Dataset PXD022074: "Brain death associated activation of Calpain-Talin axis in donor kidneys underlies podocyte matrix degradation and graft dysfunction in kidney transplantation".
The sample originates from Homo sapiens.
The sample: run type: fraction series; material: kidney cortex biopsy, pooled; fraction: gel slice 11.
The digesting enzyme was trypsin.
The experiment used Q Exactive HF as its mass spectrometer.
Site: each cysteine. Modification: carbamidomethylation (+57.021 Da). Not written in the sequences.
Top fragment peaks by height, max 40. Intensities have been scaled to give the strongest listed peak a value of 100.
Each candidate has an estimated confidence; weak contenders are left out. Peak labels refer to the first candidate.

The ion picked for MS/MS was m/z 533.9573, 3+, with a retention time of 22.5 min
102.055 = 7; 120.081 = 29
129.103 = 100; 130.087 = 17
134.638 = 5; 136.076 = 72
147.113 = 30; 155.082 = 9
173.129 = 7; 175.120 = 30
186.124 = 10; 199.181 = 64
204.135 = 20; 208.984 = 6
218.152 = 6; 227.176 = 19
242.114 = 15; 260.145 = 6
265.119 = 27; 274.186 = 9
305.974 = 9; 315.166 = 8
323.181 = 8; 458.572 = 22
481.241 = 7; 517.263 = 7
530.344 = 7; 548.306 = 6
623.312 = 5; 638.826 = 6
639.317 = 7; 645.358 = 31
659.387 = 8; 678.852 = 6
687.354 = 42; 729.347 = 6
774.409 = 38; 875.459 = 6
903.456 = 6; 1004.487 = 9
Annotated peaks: 147.113 -> y1; 204.135 -> y2; 548.306 -> y5; 645.358 -> y6; 323.181 -> y6 2+; 875.459 -> y8; 1004.487 -> y9; 638.826 -> y12 2+; 687.354 -> y13 2+; 458.572 -> y13 3+; 227.176 -> b2; 129.103 -> y1-H2O; 130.087 -> y1-NH3; 186.124 -> y2-H2O; 315.166 -> y3-H2O; 199.181 -> a2; 242.114 -> internal PGS; 102.055 -> Imm-E
Top candidate: IIPGSKEETPSKEGK - 99%
Modifications: none
Calculated mass: 1598.8516 Da
Precursor mass error: -0.9 ppm
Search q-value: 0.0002
From protein: MAGUK p55 subfamily member 7 (MPP7, Q5T2T1)
Protein's organism: Homo sapiens
Order not fixed by the main ion series: G4-K6, E8-T9, S11-E13